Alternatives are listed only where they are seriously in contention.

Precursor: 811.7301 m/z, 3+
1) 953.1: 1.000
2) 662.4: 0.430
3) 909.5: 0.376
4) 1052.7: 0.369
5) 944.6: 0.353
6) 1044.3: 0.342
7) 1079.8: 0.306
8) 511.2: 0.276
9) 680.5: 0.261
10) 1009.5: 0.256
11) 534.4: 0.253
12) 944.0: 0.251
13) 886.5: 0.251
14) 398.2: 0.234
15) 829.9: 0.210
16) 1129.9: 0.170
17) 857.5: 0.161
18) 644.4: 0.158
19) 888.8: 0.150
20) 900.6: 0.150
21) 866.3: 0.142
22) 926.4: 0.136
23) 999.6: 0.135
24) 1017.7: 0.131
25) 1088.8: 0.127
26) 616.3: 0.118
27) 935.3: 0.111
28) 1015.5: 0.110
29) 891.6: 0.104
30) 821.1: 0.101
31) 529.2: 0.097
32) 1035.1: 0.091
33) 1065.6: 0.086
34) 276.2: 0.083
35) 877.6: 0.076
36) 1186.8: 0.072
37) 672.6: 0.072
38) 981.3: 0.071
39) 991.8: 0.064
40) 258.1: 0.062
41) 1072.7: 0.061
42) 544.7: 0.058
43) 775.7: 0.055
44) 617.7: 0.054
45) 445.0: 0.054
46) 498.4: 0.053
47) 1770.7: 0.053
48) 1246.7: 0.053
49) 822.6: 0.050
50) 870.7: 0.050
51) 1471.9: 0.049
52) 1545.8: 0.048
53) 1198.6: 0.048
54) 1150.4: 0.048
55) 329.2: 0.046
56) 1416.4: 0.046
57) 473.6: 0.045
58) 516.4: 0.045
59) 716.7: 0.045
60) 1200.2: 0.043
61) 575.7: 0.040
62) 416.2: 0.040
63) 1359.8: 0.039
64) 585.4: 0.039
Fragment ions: y2 +TR at 276.2 | y4 +EE at 534.4 | y5 +Q at 662.4 | y6 +L at 775.7 | y7 +L at 888.8 | y7++ at 445.0 | y8 +E at 1017.7 | y10 +TQ at 1246.7 | y14++ at 866.3 | y15++ +S at 909.5 | y16++ +S at 953.1 | y17++ +L at 1009.5 | y18++ +S at 1052.7 | y19++ +A at 1088.8 | b3 +[+43.0058]-DVA at 329.2 | b4 +S at 416.2 | b5 +L at 529.2 | b6 +S at 616.3 | b9 +SQL at 944.6 | b10 +Q at 1072.7 | b14 at 1545.8 | b15++ +L at 829.9 | b16++ +L at 886.5 | b18++ +QE at 1015.5 | b19++ +E at 1079.8 | y4-H2O at 516.4 | y5-H2O at 644.4 | y7-H2O at 870.7 | y8-H2O at 999.6 | y11-H2O++ at 672.6 | y12-H2O at 1471.9 | y15-H2O++ at 900.6 | y18-H2O++ at 1044.3 | b4-H2O at 398.2 | b11-H2O++ at 585.4 | b15-H2O++ at 821.1 | b16-H2O++ at 877.6
Matches:
1. [+43.0058]-DVASLSSQLQDTQELLQEETR (confidence 85%)
Formula: C99H165N29O42; Monoisotopic mass: 2432.1667 Da; Precursor mass error: +0.7 ppm; Share of listed intensity explained: 72%; Cleavages seen: 16 of 20; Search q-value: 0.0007; Measured neutral mass: 2432.168 Da

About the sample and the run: Sample source (organism): Homo sapiens. Recorded for this sample: material: fimbria; clinical group: healthy; extract: ECM-enriched fraction. The digesting enzyme was trypsin. The measurements were made on Q Exactive. Low-resolution MS/MS; allow 0.5 m/z on fragment masses.